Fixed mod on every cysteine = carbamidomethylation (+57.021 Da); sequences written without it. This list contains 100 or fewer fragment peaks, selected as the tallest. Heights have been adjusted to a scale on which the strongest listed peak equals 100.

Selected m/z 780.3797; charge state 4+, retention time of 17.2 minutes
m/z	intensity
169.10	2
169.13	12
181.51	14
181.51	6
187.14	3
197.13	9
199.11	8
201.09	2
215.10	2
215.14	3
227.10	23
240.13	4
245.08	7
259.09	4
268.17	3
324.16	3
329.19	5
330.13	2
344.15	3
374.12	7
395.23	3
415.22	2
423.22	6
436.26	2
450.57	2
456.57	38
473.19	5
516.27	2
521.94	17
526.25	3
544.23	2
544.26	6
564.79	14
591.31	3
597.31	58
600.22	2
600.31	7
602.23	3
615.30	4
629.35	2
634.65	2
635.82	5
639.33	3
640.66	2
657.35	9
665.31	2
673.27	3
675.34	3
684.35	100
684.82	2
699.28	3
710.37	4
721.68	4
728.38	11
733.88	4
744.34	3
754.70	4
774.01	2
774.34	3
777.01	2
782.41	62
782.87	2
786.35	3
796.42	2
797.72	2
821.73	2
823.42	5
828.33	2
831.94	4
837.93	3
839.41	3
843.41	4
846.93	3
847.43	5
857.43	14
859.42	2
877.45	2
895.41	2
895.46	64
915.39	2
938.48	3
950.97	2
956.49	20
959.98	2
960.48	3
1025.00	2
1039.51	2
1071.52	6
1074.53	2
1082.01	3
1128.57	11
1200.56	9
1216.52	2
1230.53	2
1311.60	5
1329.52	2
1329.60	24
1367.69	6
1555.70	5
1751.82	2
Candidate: LTAEELAEVDEEPEPVPAAPAHTGAHQPGR (0.99)
Modified residues: none; Chemical formula: C134H208N38O48; Calculated monoisotopic mass: 3117.5003 Da; Precursor error: -3.4 ppm; Matched intensity: 86%; Bond coverage: 20 of 29; Organism: Chlamydomonas reinhardtii; Neutral mass: 3117.490 Da
Fragment assignments:
- 329.19: y3
- 823.42: y8
- 960.48: y9
- 1128.57: y11
- 564.79: y11++
- 600.31: y12++
- 635.82: y13++
- 1367.69: y14
- 684.35: y14++
- 456.57: y14+++
- 733.88: y15++
- 782.41: y16++
- 521.94: y16+++
- 846.93: y17++
- 895.46: y18++
- 597.31: y18+++
- 959.98: y19++
- 1082.01: y21++
- 721.68: y21+++
- 754.70: y22+++
- 797.72: y23+++
- 215.14: b2
- 415.22: b4
- 544.26: b5
- 657.35: b6
- 728.38: b7
- 857.43: b8
- 956.49: b9
- 1071.52: b10
- 1200.56: b11
- 1329.60: b12
- 1555.70: b14
- 1751.82: b16
- 591.31: y12-H2O++
- 675.34: y14-H2O++
- 837.93: y17-H2O++
- 950.97: y19-H2O++
- 197.13: b2-H2O
- 268.17: b3-H2O
- 526.25: b5-H2O
- 639.33: b6-H2O
- 710.37: b7-H2O
- 839.41: b8-H2O
- 938.48: b9-H2O
- 1311.60: b12-H2O
- 187.14: a2
- 516.27: a5
- 629.35: a6
- 169.10: internal PA
- 199.11: internal EP-CO
- 201.09: internal AE
- 215.10: internal VD
- 227.10: internal EP
- 240.13: internal PAA
- 245.08: internal DE
- 259.09: internal EE
- 324.16: internal PEP
- 330.13: internal AEE
- 344.15: internal EVD
- 374.12: internal DEE
- 423.22: internal PEPV
- 436.26: internal PVPAA
- 473.19: internal EVDE
- 847.43: y17++ isotope

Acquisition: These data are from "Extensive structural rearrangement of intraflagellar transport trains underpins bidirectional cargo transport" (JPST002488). Sample: Chlamydomonas reinhardtii. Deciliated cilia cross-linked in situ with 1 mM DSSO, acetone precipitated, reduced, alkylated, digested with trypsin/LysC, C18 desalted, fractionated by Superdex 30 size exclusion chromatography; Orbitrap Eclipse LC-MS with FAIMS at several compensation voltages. Digestion protease: trypsin. Instrument for these spectra: Orbitrap Eclipse.